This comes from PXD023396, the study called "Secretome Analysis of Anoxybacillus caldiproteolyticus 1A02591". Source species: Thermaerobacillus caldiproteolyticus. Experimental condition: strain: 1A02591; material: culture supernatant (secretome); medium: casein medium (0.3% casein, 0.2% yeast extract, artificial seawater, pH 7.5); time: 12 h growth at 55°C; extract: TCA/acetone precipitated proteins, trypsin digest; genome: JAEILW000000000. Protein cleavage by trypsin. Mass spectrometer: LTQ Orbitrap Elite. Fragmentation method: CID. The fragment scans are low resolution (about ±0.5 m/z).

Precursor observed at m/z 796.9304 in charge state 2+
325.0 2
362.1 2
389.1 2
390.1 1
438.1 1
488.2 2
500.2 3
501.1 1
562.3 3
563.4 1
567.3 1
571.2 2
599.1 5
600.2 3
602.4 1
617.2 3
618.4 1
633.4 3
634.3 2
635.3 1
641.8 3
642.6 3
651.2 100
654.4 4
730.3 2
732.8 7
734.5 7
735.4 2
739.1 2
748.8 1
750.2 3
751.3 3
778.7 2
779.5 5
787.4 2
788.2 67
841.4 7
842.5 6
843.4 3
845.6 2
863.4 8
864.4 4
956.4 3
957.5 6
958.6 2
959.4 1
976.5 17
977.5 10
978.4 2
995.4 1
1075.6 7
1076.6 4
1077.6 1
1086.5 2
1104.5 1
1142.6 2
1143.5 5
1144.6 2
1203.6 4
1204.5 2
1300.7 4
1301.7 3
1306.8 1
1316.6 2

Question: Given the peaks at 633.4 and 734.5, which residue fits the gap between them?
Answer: Difference 101.1, in line with threonine (T) (residue mass 101.0).

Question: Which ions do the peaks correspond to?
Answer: y5 562.3, y6 633.4, y7 734.5, y8 863.4, y9 976.5, y10 1075.6, y12 2+ 651.2, b5 617.2, y8-H2O 845.6, b4-H2O 500.2, b7-H2O 841.4, p-H2O 2+ 788.2, y5 isotope 563.4, y7 isotope 735.4, y8 isotope 864.4, y9 isotope 977.5, y10 isotope 1076.6

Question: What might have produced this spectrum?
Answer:
1) EYPQVLETASISKK | 0.99

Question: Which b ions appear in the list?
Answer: b5.